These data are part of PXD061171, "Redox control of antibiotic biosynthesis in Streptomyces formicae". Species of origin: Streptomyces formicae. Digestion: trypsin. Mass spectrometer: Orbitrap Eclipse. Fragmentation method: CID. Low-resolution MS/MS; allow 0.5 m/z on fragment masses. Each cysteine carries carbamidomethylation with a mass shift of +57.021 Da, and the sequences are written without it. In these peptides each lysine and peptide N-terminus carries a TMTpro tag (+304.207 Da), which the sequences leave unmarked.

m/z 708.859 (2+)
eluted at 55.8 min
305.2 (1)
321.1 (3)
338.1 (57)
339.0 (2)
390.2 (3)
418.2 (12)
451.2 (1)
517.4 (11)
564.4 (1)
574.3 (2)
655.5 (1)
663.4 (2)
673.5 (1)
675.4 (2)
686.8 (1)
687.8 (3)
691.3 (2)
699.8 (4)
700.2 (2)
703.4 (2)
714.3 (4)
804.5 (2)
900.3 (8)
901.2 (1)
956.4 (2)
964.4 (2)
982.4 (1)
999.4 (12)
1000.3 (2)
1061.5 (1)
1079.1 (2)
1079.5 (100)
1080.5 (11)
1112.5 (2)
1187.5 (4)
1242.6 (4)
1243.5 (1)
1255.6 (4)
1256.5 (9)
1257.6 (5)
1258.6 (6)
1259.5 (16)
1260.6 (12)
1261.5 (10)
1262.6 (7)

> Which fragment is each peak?
338.1 y(2) +YR, 714.3 y(5) +TCD, 900.3 y(7) +GE, 999.4 y(8) +V, 418.2 b(1) +L, 517.4 b(2) +V, 574.3 b(3) +G, 703.4 b(4) +E, 804.5 b(5) +T, 964.4 b(6) +C, 1079.5 b(7) +D, 1242.6 b(8) +Y, 321.1 y(2)-NH3, 1061.5 b(7)-H2O, 390.2 a(1), 699.8 precursor-H2O 2+, 901.2 y(7) isotope, 1000.3 y(8) isotope, 1080.5 b(7) isotope, 1243.5 b(8) isotope

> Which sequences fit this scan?
LVGETCDYR
Confidence: secure, 99%